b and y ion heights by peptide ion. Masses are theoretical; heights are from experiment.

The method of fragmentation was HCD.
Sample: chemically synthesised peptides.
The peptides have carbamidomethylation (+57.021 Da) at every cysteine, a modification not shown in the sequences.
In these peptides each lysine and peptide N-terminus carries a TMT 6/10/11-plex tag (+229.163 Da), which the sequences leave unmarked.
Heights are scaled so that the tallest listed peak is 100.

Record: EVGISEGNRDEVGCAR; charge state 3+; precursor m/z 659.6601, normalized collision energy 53
175.119 83 y1
246.156 16 y2
359.213 100 b1
406.187 6 y3
458.281 42 b2
463.208 25 y4
481.727 2 y8++
515.303 99 b3
562.277 22 y5
628.387 19 b4
643.831 3 b10++
691.319 17 y6
708.352 2 b11++
715.419 7 b5
806.346 6 y7

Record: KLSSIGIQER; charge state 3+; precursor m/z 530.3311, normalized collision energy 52
175.119 100 y1
294.218 26 b1++
304.162 10 y2
350.760 14 b2++
394.276 51 b3++
432.220 9 y3
437.792 70 b4++
494.334 15 b5++
522.845 32 b6++
545.304 6 y4
587.428 14 b1
602.326 20 y5
715.410 7 y6
787.544 5 b3
802.442 3 y7
874.576 9 b4
889.474 7 y8
1002.558 7 y9
1044.682 3 b6

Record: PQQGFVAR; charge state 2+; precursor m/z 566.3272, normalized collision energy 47
175.119 100 y1
246.156 11 y2
345.224 6 y3
455.282 28 b2
492.293 4 y4
549.314 14 y5
583.340 21 b3
640.362 63 b4
677.373 5 y6
787.430 37 b5
805.432 6 y7
886.498 6 b6

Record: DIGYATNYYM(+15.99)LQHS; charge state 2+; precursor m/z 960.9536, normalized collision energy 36
243.109 100 y2
345.197 47 b1
371.167 7 y3
458.281 23 b2
484.251 11 y4
515.303 24 b3
631.287 4 y5
678.366 49 b4
749.403 52 b5
850.451 30 b6
964.494 75 b7
1127.557 60 b8
1290.620 25 b9
1437.656 4 b10

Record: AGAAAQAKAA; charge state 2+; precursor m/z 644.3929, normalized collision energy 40
301.207 81 b1
358.229 29 b2
429.266 62 b3
430.264 24 y7++
500.303 71 b4
518.350 64 y3
564.351 100 b8++
571.340 72 b5
589.387 35 y4
599.869 30 b9++
699.399 85 b6
717.446 37 y5
770.436 41 b7
788.483 62 y6
859.520 28 y7
987.578 49 y9

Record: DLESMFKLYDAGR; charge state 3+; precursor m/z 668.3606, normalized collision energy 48
175.119 40 y1
232.140 7 y2
303.178 100 y3
345.197 53 b1
418.204 6 y4
458.281 15 b2
581.268 5 y5
587.324 21 b3
655.365 9 b7++
674.356 20 b4
694.352 4 y6
805.396 11 b5
952.465 5 b6

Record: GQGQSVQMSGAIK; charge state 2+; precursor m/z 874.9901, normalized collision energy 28
287.192 13 b1
376.276 100 y1
415.250 22 b2
472.272 17 b3
489.360 32 y2
600.330 36 b4
617.418 35 y4
687.362 25 b5
704.450 44 y5
786.431 55 b6
835.491 32 y6
914.489 43 b7
963.549 50 y7
1045.530 28 b8
1062.618 16 y8
1132.562 18 b9
1149.650 27 y9
1260.620 29 b11
1334.730 16 y11
1373.704 54 b12

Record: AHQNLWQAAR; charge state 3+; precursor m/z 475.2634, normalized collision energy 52
175.119 38 y1
219.637 21 b2++
246.156 6 y2
283.666 19 b3++
301.207 100 b1
317.193 10 y3
340.688 6 b4++
438.266 53 b2
445.252 12 y4
566.325 4 b3
631.331 5 y5
680.368 2 b4

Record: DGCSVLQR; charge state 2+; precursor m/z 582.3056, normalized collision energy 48
175.119 91 y1
303.178 14 y2
345.197 29 b1
402.219 16 b2
416.262 11 y3
515.330 8 y4
562.249 48 b3
602.362 7 y5
649.281 100 b4
748.350 39 b5
762.393 2 y6
819.414 47 y7
861.434 6 b6